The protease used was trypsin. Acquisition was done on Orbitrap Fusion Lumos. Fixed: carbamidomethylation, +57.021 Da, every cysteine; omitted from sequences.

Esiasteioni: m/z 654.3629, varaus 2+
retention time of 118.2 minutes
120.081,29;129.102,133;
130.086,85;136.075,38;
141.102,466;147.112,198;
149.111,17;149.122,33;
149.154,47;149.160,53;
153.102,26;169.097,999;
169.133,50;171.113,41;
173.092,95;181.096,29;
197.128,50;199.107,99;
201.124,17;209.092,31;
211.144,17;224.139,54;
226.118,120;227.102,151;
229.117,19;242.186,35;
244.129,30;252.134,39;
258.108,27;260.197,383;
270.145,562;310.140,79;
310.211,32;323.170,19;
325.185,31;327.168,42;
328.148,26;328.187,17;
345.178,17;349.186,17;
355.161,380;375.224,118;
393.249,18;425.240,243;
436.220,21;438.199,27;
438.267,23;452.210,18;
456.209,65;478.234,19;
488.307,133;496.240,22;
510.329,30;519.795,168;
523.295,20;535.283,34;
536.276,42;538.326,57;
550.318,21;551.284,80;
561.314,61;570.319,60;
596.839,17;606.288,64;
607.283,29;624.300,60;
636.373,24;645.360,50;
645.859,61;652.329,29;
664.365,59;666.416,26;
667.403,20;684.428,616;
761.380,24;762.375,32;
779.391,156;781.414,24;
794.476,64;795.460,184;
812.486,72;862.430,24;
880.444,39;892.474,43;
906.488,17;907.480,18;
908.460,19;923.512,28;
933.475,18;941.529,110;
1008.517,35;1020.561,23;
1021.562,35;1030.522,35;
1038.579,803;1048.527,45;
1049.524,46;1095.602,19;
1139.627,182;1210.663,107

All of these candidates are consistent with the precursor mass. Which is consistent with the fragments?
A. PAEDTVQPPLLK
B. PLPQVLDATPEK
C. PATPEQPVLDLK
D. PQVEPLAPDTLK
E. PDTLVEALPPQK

Chosen: C (PATPEQPVLDLK).

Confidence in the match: confident
Interpreted peaks: 147.11 is y1, 260.20 is y2, 375.22 is y3, 488.31 is y4, 684.43 is y6, 812.49 is y7, 941.53 is y8, 1038.58 is y9, 519.80 is y9++, 1139.63 is y10, 570.32 is y10++, 1210.66 is y11, 169.10 is b2, 270.15 is b3, 496.24 is b5, 624.30 is b6, 1048.53 is b10, 129.10 is y1-H2O, 130.09 is y1-NH3, 242.19 is y2-H2O, 666.42 is y6-H2O, 667.40 is y6-NH3, 794.48 is y7-H2O, 795.46 is y7-NH3, 923.51 is y8-H2O, 1021.56 is y9-NH3, 561.31 is y10-H2O++, 252.13 is b3-H2O, 349.19 is b4-H2O, 606.29 is b6-H2O, 1030.52 is b10-H2O, 141.10 is a2, 645.36 is precursor-H2O++, 169.13 is internal PV-CO, 171.11 is internal TP-CO, 173.09 is internal AT, 181.10 is internal TP-H2O, 197.13 is internal PV, 199.11 is internal TP, 201.12 is internal LD-CO, 209.09 is internal PE-H2O, 226.12 is internal QP, 227.10 is internal PE, 229.12 is internal LD, 258.11 is internal EQ, 310.14 is internal TPE-H2O, 310.21 is internal PVL, 325.19 is internal QPV, 328.15 is internal TPE, 328.19 is internal VLD, 355.16 is internal PEQ, 425.24 is internal PVLD, 438.27 is internal QPVL, 452.21 is internal PEQP, 456.21 is internal TPEQ, 538.33 is internal PVLDL, 551.28 is internal PEQPV, 664.37 is internal PEQPVL, 645.86 is precursor-H2O++ isotope, 1049.52 is b10 isotope